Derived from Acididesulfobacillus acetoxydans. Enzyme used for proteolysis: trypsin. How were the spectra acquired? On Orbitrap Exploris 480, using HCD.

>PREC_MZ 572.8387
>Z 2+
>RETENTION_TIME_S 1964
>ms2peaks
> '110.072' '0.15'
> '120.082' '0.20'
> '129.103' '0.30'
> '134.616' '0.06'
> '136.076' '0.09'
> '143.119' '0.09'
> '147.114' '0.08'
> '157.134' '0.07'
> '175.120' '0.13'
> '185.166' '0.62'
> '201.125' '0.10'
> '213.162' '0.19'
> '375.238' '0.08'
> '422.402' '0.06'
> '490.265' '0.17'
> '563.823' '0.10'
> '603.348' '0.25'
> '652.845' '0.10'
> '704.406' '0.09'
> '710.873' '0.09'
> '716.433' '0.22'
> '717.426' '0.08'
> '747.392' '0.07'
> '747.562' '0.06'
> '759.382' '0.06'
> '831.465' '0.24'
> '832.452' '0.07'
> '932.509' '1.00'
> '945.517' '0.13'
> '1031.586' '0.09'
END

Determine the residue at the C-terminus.
The residue is arginine (R).

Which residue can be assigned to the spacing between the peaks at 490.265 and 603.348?
The difference is 113.083, which corresponds to leucine or isoleucine (L/I), residue mass 113.084.

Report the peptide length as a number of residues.
10 residues long.

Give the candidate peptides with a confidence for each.
LVTDLLDLSR (confidence 99%)

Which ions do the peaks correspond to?
175.120  y(1)
185.166  a(2)
201.125  int(VT)
213.162  b(2)
375.238  y(3)
490.265  y(4)
563.823  precursor-H2O 2+
603.348  y(5)
716.433  y(6)
831.465  y(7)
932.509  y(8)
1031.586  y(9)

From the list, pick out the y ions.
y1, y3, y4, y5, y6, y7, y8 and y9.

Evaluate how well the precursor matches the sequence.
The deviation from the calculated m/z of 572.8322 is +11.3 ppm.